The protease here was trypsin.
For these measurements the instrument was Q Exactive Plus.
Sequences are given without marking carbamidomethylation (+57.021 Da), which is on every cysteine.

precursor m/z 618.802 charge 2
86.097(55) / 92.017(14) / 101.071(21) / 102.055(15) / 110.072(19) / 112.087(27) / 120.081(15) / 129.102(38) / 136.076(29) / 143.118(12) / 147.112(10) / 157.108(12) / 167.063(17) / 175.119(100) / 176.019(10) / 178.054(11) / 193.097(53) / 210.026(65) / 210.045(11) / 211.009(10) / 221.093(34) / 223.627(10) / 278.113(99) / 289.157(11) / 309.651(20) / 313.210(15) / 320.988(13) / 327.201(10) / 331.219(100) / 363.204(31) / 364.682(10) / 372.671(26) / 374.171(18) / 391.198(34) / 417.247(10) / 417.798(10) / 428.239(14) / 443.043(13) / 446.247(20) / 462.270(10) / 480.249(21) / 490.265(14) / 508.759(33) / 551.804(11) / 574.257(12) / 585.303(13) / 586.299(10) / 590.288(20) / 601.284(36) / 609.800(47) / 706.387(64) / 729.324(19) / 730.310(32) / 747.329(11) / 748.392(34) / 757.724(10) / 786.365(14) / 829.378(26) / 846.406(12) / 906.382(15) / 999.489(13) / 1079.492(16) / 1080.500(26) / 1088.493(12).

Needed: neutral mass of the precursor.
Neutral mass = 2 × (m/z − 1.00728) = 1235.589 Da.

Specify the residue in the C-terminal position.
Arginine, R.

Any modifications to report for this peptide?
No, nothing to report.

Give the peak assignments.
y2 at 331.219; y1 at 175.119; b3 at 278.113; immonium L/I at 86.097; a2 at 193.097; precursor-H2O++ at 609.800; b2 at 221.093; b4 at 391.198; y9++ at 508.759; y6-NH3 at 730.310; a4 at 363.204; immonium Y at 136.076; immonium R-NH3 at 112.087; y7-NH3 at 829.378; y8++ at 480.249; y10++ at 590.288; y3 at 446.247; y5++ at 309.651; y6-H2O at 729.324; y6++ at 374.171; y2-H2O at 313.210; immonium E at 102.055; b9 at 906.382; y3-H2O at 428.239; b5 at 490.265; y9-NH3 at 999.489; y7 at 846.406; y1-H2O at 157.108; a5 at 462.270

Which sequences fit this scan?
GYGLVEGDDRR [very high, 99%]